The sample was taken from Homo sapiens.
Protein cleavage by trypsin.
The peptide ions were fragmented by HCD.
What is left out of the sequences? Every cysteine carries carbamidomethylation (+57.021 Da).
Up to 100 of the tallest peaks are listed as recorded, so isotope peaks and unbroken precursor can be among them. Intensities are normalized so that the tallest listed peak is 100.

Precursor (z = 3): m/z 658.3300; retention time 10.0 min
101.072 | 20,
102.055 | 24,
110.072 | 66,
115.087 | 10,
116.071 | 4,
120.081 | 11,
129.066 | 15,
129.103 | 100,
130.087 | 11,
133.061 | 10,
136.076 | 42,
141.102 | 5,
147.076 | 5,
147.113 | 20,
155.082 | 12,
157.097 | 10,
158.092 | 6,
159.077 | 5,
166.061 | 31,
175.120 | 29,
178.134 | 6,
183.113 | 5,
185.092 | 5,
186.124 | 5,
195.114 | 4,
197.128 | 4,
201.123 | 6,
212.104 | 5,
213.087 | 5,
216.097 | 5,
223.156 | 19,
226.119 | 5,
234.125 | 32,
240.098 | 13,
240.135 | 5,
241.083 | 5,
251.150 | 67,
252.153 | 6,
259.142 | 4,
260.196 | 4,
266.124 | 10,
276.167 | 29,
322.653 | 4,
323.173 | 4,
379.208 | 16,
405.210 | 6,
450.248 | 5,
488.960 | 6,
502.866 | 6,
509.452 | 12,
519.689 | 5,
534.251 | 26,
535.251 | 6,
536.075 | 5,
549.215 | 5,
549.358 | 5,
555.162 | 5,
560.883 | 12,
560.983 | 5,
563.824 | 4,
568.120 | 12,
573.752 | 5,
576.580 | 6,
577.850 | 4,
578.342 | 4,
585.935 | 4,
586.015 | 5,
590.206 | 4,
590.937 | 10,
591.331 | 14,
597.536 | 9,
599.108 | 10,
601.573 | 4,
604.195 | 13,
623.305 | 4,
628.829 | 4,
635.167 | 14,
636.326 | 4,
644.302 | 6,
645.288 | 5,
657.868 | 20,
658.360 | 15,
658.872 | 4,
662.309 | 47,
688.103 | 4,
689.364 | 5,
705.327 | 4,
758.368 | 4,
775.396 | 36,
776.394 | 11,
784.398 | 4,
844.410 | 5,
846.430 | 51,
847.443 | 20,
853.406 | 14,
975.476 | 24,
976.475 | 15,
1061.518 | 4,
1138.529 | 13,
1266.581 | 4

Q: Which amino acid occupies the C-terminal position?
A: R, arginine.

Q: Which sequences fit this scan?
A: LHQAKEQYEALQEETR (confidence 0.99)

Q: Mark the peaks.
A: 251.150 b2, 110.072 H immonium, 846.430 y7, 662.309 y5, 136.076 Y immonium, 775.396 y6, 175.120 y1, 276.167 y2, 534.251 y4, 975.476 y8, 102.055 E immonium, 101.072 Q immonium, 223.156 a2, 379.208 b3, 976.475 y8 isotope, 853.406 y14-NH3++, 1138.529 y9, 776.394 y6 isotope, 266.124 int(HQ), 158.092 y1-NH3, 252.153 b2 isotope, 535.251 y4 isotope, 405.210 y3, 644.302 y5-H2O, 645.288 y5-NH3, 450.248 b4, 689.364 b6-H2O, 259.142 y2-NH3, 578.342 b5, 758.368 y6-NH3, 322.653 y5-H2O++, 1266.581 y10

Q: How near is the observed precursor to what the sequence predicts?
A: The error is +1.6 ppm, given a calculated m/z of 658.3289.

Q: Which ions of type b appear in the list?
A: b2, b3, b4 and b5.

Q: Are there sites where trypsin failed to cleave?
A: No cut occurred after K5, so the count is 1.

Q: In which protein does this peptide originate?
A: Microtubule-actin cross-linking factor 1, isoforms 1/2/3/4/5 (MACF1, Q9UPN3), residues 3703 to 3718.